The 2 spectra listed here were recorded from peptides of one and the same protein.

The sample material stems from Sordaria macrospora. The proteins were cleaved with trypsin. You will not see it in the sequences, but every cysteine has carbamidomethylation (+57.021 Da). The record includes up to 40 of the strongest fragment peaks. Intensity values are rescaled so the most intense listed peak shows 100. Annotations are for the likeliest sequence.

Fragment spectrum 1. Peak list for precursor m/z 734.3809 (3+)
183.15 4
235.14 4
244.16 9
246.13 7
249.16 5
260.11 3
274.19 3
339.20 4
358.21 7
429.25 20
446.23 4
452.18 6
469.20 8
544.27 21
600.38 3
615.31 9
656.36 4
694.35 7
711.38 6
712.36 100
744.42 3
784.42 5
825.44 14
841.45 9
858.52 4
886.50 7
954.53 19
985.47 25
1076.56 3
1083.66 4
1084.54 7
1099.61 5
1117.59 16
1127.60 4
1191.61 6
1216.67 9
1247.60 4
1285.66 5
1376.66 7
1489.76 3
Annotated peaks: 244.16 (y2) | 358.21 (y3) | 429.25 (y4) | 544.27 (y5) | 615.31 (y6) | 712.36 (y7) | 825.44 (y8) | 985.47 (y9) | 1084.54 (y10) | 1247.60 (y11) | 446.23 (b4) | 656.36 (b6) | 784.42 (b7) | 841.45 (b8) | 954.53 (b9) | 1117.59 (b10) | 1216.67 (b11) | 1489.76 (b13) | 260.11 (internal-VC) | 339.20 (internal-PIQ) | 469.20 (internal-PAN[Deamidated]AN)
Ranking:
* TKTDPIQGLYVCLPAN[Deamidated]ANPK: confident

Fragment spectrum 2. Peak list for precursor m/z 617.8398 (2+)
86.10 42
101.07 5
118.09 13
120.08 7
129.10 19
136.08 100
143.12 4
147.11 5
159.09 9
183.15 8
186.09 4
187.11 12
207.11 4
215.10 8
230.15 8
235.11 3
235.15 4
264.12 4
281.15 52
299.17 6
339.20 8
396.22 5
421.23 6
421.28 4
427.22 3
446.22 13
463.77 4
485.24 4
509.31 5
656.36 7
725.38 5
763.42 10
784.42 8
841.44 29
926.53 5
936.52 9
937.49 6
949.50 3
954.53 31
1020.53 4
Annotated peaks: 118.09 (y1) | 281.15 (y2) | 230.15 (b2) | 446.22 (b4) | 656.36 (b6) | 784.42 (b7) | 841.44 (b8) | 421.23 (b8²⁺) | 954.53 (b9) | 936.52 (b9-H2O) | 937.49 (b9-NH3) | 926.53 (a9) | 186.09 (internal-QG) | 299.17 (internal-IQG) | 339.20 (internal-PIQ) | 396.22 (internal-PIQG) | 427.22 (internal-TDPI) | 509.31 (internal-PIQGL) | 86.10 (immonium L/I) | 101.07 (immonium Q) | 136.08 (immonium Y)
Ranking:
* TKTDPIQGLYV: confident

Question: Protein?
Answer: Uncharacterized protein (SMACR_07978, A0A8S8ZTL5).

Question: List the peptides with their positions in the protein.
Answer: TKTDPIQGLYV (95-105), TKTDPIQGLYVCLPANANPK (95-114).

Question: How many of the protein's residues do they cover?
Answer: covered=20; length=239 residues; coverage=8%